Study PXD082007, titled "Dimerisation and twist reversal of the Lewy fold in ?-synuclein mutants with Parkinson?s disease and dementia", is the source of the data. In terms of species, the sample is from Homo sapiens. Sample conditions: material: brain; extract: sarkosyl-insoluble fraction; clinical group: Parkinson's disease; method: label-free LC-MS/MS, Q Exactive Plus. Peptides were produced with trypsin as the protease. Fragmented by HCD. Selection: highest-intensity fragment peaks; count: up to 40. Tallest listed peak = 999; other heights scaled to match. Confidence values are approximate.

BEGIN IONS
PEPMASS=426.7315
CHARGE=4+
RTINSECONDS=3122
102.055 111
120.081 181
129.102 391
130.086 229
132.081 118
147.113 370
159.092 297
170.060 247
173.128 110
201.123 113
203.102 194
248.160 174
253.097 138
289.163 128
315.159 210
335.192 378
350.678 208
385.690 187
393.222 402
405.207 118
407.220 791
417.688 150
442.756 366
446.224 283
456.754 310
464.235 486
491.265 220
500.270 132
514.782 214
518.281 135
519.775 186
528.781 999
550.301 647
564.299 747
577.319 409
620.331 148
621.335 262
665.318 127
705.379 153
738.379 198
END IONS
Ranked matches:
  GRGSRDALVSGALESTK - high
Molecular formula: C69H122N24O26; Theoretical neutral mass: 1702.8962 Da; Precursor mass error: +0.4 ppm; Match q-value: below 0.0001; Source protein: Breakpoint cluster region protein (BCR, P11274); Position in protein: 470-486; Species: Homo sapiens; Measured neutral mass: 1702.897 Da
Interpreted peaks: 528.781 [b_11++] | 407.220 [b_8++] | 564.299 [b_12++] | 464.235 [y_4] | 577.319 [y_5] | 129.102 [y_1-H2O] | 335.192 [y_3] | 147.113 [y_1] | 456.754 [b_9++] | 446.224 [y_4-H2O] | 130.086 [y_1-NH3] | 491.265 [b_10-H2O++] | 315.159 [b_6++] | 350.678 [b_7++] | 519.775 [b_11-H2O++] | 248.160 [y_2] | 705.379 [y_7] | 500.270 [b_10++] | 289.163 [y_5++] | 102.055 [immonium E]